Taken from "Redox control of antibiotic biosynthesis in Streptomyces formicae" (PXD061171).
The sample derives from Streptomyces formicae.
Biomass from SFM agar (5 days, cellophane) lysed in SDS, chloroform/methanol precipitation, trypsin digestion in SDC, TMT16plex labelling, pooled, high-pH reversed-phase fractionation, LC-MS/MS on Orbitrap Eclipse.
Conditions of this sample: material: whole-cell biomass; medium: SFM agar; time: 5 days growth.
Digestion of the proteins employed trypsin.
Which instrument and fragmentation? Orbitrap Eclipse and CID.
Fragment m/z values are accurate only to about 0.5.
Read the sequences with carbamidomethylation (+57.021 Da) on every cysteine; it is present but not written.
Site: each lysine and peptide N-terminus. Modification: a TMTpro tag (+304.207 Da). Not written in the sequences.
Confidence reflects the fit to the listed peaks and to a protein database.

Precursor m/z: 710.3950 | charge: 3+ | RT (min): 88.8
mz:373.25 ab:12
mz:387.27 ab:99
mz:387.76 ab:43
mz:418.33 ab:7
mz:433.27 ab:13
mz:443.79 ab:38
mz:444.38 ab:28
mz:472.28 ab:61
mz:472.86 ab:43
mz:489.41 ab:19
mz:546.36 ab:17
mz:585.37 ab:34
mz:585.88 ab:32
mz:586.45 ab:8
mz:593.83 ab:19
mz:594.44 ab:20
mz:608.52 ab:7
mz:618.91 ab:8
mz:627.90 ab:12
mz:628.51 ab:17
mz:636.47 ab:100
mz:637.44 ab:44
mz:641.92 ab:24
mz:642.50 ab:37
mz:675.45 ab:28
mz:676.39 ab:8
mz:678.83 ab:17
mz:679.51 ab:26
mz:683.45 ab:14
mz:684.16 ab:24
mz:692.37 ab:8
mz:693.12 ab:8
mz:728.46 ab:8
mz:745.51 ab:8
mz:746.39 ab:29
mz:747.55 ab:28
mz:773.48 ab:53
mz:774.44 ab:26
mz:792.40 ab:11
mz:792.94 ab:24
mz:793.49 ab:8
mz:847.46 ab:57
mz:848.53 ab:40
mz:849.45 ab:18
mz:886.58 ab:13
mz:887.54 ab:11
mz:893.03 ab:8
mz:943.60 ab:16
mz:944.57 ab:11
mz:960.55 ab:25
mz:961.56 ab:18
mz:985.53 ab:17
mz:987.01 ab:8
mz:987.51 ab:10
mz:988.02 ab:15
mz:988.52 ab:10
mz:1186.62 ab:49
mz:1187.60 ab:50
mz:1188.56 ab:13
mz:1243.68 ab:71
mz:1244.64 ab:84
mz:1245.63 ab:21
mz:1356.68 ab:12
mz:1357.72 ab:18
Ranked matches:
* LAFHLGPEITAELSGNR: 0.99
Chemical formula: C89[13C]7H154N24[15N]2O28
Calculated monoisotopic mass: 2128.1601 Da
Precursor error: +1.4 ppm
Share of listed intensity explained: 57%
Bond coverage: 12 of 16
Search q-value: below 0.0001
Source protein: Uncharacterized protein (KY5_0160c, A0A291Q100)
Position in protein: 566-582
Protein's organism: Streptomyces formicae
Residues whose order the peaks leave open: P7-E8, S14-R17
Peaks accounted for: 636.47 is b3, 387.27 is b4 2+, 1243.68 is y12, 472.28 is b6 2+, 847.46 is y8, 773.48 is b4, 1186.62 is y11, 637.44 is b3 isotope, 443.79 is b5 2+, 585.37 is b8 2+, 746.39 is y7, 675.45 is y6, 774.44 is b4 isotope, 960.55 is y9, 641.92 is b9 2+, 489.41 is b2, 593.83 is y11 2+, 961.56 is y9 isotope, 678.83 is y13 2+, 546.36 is y5, 943.60 is b6, 683.45 is b10-H2O 2+, 886.58 is b5, 433.27 is y4, 1356.68 is y13, 944.57 is b6 isotope, 792.40 is b12 2+, 745.51 is a4, 676.39 is y6 isotope, 692.37 is b10 2+, 608.52 is a3, 418.33 is b1